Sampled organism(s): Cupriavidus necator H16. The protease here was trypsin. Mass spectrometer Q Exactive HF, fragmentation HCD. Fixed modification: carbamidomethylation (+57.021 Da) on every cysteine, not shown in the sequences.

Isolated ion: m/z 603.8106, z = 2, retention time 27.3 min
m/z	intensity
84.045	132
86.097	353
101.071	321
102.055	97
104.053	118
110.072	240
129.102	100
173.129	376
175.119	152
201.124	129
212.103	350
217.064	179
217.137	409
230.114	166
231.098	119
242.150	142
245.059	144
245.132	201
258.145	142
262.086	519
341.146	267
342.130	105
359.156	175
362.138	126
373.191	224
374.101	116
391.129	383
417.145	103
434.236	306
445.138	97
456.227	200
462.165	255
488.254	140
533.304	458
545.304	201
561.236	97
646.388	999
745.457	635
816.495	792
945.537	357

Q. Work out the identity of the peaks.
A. Imm-E-H2O at 84.045; Imm-L/I at 86.097; Imm-E at 102.055; Imm-M at 104.053; y1 at 175.119; b2-NH3 at 245.059; b2 at 262.086; b3-NH3 at 374.101; b3 at 391.129; y4 at 434.236; b4-NH3 at 445.138; b4 at 462.165; y5 at 533.304; b5 at 561.236; y6 at 646.388; y7 at 745.457; y8 at 816.495; y9 at 945.537

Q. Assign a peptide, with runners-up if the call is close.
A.
1) M[Oxidation]NEAVIVSTAR	0.99

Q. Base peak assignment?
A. Ion y6 is the peak at m/z 646.388: the last 6 residues (IVSTAR), charge 1+.

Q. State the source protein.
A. Acetyl-CoA C-acyltransferase (H16_A1528, Q0KBG1), residues 1 to 11.